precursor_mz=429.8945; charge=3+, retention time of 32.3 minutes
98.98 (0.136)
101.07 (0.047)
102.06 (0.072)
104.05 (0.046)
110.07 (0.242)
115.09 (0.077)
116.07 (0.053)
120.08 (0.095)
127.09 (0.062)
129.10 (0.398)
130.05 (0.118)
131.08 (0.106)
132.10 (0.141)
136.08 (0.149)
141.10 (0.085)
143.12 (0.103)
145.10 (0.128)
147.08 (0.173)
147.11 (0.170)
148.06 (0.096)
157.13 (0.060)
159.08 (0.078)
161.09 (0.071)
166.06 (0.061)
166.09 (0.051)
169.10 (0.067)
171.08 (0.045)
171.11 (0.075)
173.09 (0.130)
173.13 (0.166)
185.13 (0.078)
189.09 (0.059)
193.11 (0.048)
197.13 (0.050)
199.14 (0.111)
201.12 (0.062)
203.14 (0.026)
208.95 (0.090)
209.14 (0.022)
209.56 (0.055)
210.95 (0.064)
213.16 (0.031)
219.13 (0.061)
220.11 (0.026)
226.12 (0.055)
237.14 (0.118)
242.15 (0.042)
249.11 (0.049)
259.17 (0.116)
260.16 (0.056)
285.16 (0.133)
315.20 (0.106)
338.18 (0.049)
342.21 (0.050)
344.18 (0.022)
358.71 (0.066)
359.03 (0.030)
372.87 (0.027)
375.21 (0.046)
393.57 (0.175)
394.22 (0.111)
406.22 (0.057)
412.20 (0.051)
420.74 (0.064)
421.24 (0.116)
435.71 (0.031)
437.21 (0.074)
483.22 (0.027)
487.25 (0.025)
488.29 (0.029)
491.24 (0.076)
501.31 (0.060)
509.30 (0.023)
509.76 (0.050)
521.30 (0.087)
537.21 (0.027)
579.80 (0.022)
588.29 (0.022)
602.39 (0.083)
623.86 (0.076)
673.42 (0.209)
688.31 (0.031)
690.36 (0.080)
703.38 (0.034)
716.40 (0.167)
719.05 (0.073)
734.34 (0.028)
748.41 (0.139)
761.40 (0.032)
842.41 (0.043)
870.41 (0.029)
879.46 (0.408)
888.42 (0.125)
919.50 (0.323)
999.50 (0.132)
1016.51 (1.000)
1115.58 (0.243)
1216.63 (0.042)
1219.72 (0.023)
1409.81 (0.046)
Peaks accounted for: 1016.51 [y8], 879.46 [y7], 129.10 [y1-H2O], 1115.58 [y9], 110.07 [Imm-H], 147.11 [y1], 748.41 [y6], 999.50 [y8-NH3], 173.09 [b2], 145.10 [a2], 131.08 [y2 2+], 406.22 [y10 3+], 338.18 [TVH internal], 104.05 [Imm-M], 1216.63 [y10]
Call: ATVHMSRMINK
Estimated confidence: 99%
Next best: none close
Formula: C53H94N18O15S2; Monoisotopic mass: 1286.6587 Da; Bonds covered: 7 of 10

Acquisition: Source species: Homo sapiens. Conditions of this sample: material: ovarian tumor tissue; clinical group: high-grade serous ovarian carcinoma; extract: MHC class I immunoprecipitated peptides (W6/32). Digestion: none; peptides measured without protease treatment. Run on Q Exactive HF.